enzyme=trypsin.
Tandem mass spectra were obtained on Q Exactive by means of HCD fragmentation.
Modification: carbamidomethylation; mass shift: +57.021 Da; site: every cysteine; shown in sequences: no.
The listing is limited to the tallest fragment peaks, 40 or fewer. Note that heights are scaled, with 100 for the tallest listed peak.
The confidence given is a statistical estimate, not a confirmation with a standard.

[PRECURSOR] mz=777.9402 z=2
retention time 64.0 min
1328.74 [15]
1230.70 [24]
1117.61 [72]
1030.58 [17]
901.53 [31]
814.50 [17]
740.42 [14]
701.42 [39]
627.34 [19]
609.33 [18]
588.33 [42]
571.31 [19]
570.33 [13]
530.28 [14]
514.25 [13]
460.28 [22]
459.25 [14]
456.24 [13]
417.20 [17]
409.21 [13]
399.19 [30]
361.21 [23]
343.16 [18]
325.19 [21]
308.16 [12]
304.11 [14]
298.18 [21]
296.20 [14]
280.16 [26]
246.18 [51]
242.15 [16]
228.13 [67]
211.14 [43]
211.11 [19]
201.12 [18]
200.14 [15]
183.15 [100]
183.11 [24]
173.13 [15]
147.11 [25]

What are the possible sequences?
INPLSESLIQVDVK (99%)

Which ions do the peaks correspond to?
147.11 -> y1, 173.13 -> internal LS-CO, 183.11 -> internal LS-H2O, 183.15 -> internal PL-CO, 200.14 -> a2, 201.12 -> internal LS, 211.11 -> b2-NH3, 211.14 -> internal PL, 228.13 -> b2, 242.15 -> internal IQ, 246.18 -> y2, 280.16 -> internal PLS-H2O, 298.18 -> internal PLS, 304.11 -> internal SES, 308.16 -> b3-NH3, 325.19 -> b3, 343.16 -> internal QVD, 361.21 -> y3, 417.20 -> internal LSES, 456.24 -> internal IQVD, 460.28 -> y4, 514.25 -> internal PLSES, 570.33 -> y5-H2O, 571.31 -> y5-NH3, 588.33 -> y5, 627.34 -> internal PLSESL, 701.42 -> y6, 814.50 -> y7, 901.53 -> y8, 1030.58 -> y9, 1117.61 -> y10, 1230.70 -> y11

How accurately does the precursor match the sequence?
The error is -0.4 ppm relative to the theoretical m/z of 777.9405.